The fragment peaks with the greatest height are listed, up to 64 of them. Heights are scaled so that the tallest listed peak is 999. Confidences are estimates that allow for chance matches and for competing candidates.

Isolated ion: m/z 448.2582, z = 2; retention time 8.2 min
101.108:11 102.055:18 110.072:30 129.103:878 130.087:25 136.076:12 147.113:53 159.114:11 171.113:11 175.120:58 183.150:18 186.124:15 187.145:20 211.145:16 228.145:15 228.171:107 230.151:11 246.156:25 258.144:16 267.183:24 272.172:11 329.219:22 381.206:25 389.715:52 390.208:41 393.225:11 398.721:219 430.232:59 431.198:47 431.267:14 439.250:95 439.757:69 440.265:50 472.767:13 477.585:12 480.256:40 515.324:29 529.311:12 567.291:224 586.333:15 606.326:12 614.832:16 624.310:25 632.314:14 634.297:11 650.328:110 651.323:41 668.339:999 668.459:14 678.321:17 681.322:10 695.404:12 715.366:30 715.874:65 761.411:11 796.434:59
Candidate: VKTSSFAR
Estimated confidence: 0.99
Formula: C39H66N12O12; Theoretical neutral mass: 894.4923 Da; Organism: Nitratidesulfovibrio vulgaris; Observed mass: 894.502 Da
Annotated peaks:
ion	m/z
y6	668.339
y5	567.291
y7++	398.721
y6-H2O	650.328
b2	228.171
precursor-H2O++	439.250
y7	796.434
y1	175.120
y7-H2O++	389.715
y7-NH3++	390.208
y4	480.256
y2	246.156
b3	329.219
b2-NH3	211.145
y2-H2O	228.145
KT internal	230.151
y3	393.225
Imm-K	101.108

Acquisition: Organisms in this study: Nitratidesulfovibrio vulgaris str. Hildenborough and Methanococcus maripaludis S2. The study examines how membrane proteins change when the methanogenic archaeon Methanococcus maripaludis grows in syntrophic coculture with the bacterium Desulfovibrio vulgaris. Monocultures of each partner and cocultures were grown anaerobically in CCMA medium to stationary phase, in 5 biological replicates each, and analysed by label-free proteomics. Experimental condition: material: whole cells; medium: CCMA medium, anaerobic, 37 °C; time: stationary phase. Digest: trypsin. Fragmentation by HCD; spectra measured on Orbitrap Exploris 480.